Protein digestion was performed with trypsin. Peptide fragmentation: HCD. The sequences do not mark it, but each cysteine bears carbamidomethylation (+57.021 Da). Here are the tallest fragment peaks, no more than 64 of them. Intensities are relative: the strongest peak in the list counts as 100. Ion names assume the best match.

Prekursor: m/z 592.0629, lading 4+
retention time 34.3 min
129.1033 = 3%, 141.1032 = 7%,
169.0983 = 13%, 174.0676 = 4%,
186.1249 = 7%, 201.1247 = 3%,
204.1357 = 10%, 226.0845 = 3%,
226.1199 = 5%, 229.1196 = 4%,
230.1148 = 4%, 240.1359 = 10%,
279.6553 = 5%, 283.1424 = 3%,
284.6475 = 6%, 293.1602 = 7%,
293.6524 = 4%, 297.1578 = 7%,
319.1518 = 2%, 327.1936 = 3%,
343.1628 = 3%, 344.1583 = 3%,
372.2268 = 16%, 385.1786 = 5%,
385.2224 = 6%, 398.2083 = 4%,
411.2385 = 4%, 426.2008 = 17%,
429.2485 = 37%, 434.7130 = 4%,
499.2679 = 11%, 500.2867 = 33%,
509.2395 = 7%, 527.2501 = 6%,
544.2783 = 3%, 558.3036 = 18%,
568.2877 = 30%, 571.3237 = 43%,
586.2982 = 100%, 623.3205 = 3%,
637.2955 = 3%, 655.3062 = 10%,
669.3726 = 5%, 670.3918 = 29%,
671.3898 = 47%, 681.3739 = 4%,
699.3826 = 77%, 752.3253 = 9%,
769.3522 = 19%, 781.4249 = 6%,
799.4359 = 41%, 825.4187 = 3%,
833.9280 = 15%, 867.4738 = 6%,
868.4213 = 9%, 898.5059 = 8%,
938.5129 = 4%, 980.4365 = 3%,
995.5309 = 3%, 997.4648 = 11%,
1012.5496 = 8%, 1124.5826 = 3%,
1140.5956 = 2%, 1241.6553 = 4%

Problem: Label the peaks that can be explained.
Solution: 204.1357 = y2 +GK; 372.2268 = y4 +PA; 429.2485 = y5 +G; 500.2867 = y6 +A; 571.3237 = y7 +A; 670.3918 = y8 +V; 799.4359 = y9 +E; 898.5059 = y10 +V; 1012.5496 = y11 +N; 1241.6553 = y13 +TQ; 833.9280 = y18++; 385.2224 = b3 +RVE; 499.2679 = b4 +N; 586.2982 = b5 +S; 293.6524 = b5++; 699.3826 = b6 +I; 867.4738 = b8 +PA; 938.5129 = b9 +A; 995.5309 = b10 +G; 1124.5826 = b11 +E; 129.1033 = y1-H2O; 186.1249 = y2-H2O; 781.4249 = y9-H2O; 825.4187 = y18-NH3++; 568.2877 = b5-H2O; 284.6475 = b5-H2O++; 681.3739 = b6-H2O; 558.3036 = a5; 671.3898 = a6; 141.1032 = int. PA-CO; 169.0983 = int. PA; 201.1247 = int. SI; 226.1199 = int. AGP; 229.1196 = int. VE; 230.1148 = int. TQ; 240.1359 = int. PAA; 283.1424 = int. GPAG; 297.1578 = int. PAAG; 343.1628 = int. VEN; 344.1583 = int. TQN; 426.2008 = int. PAAGE; 527.2501 = int. PAAGET

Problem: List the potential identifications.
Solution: RVENSIPAAGETQNVEVAAGPAGK, 99%

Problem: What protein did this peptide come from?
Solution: Spliceosome associated factor 3, U4/U6 recycling protein (SART3, Q15020), residues 646 to 669.

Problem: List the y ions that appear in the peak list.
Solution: y2, y4, y5, y6, y7, y8, y9, y10, y11, y13 and y18.

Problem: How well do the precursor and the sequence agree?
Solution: m/z calculated: 592.0581. Resulting error: +8.1 ppm.